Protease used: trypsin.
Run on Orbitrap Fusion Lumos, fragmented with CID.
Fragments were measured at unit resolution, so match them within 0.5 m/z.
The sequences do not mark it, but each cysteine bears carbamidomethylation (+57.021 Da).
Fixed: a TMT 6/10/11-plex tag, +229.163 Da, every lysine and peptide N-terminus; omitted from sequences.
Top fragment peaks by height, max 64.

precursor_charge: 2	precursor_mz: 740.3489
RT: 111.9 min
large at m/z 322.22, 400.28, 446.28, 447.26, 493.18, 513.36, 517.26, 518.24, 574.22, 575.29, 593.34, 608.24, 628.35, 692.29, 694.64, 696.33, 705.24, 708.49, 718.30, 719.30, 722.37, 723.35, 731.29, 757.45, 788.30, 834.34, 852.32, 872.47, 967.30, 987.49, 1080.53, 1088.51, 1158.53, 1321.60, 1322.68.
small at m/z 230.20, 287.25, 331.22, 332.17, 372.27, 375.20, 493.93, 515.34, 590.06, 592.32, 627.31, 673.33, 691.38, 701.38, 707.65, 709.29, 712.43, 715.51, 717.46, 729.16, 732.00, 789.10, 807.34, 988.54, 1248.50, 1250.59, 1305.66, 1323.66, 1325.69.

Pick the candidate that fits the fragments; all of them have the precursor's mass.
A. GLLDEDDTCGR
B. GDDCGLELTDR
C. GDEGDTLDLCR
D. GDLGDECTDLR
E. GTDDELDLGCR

Answer: A
Ion types: b and y; matched: 16 for A, 3 for B, 3 for C, 4 for D and 3 for E.

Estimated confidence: 99%
Ions assigned: 493.18 [y4]; 608.24 [y5]; 852.32 [y7]; 967.30 [y8]; 1080.53 [y9]; 287.25 [b1]; 400.28 [b2]; 513.36 [b3]; 628.35 [b4]; 757.45 [b5]; 872.47 [b6]; 987.49 [b7]; 1088.51 [b8]; 1248.50 [b9]; 1305.66 [b10]; 375.20 [y3-NH3]; 705.24 [y6-H2O]; 834.34 [y7-H2O]; 372.27 [a2]; 731.29 [p-H2O^2]; 988.54 [b7+i]